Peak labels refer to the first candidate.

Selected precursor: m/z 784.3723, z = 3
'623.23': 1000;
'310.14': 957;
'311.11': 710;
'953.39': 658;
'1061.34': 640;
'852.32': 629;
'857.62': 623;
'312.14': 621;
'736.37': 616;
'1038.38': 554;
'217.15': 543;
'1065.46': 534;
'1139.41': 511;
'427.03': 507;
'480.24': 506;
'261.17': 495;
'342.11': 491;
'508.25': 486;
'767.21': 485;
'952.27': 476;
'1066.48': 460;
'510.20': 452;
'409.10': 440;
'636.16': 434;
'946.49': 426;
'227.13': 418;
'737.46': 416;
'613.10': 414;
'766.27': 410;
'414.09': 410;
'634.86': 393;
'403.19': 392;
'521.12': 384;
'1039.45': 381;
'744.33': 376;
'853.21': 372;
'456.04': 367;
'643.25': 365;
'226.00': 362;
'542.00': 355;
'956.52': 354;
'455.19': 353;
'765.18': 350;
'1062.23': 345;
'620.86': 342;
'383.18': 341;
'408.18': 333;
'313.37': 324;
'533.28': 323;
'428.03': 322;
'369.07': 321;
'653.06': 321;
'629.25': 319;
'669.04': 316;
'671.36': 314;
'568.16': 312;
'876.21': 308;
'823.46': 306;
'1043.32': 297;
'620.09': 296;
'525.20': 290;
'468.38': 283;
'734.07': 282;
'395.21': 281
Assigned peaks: [(261.17, "y_2"), (395.21, "b_4"), (408.18, "y_3"), (510.20, "b_5"), (521.12, "y_4"), (533.28, "b_10++"), (623.23, "b_6"), (636.16, "y_5"), (736.37, "b_7"), (765.18, "y_6 or y_13++"), (852.32, "y_7"), (853.21, "y_7 13C"), (1038.38, "y_9"), (1039.45, "y_9 13C"), (1043.32, "y_18++"), (1065.46, "b_10"), (1066.48, "b_10 13C"), (1139.41, "y_10")]
Suggested sequence: PAPEDIISELFTDASEDLM[Oxidation]NK - secure, 99%
Elemental formula: C101H159N23O39S
Monoisotopic mass: 2350.0886 Da
Explained intensity: 30%
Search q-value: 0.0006
From protein: Uncharacterized protein YitL (yitL, O06747)
Protein positions: 148-168
Species: Bacillus subtilis
Observed mass: 2350.095 Da
Residues whose order the peaks leave open: P1-P3, S8-L10, D13-A14, S15-E16, N20-K21

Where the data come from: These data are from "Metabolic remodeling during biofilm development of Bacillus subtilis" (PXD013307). Organism of origin: Bacillus subtilis subsp. subtilis NCIB 3610 = ATCC 6051 = DSM 10. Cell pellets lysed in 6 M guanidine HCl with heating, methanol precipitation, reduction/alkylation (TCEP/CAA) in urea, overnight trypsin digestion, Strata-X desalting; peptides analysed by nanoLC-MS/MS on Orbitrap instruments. Protease for the digest: trypsin. The method of fragmentation was HCD. Fragments were measured at unit resolution, so match them within 0.5 m/z.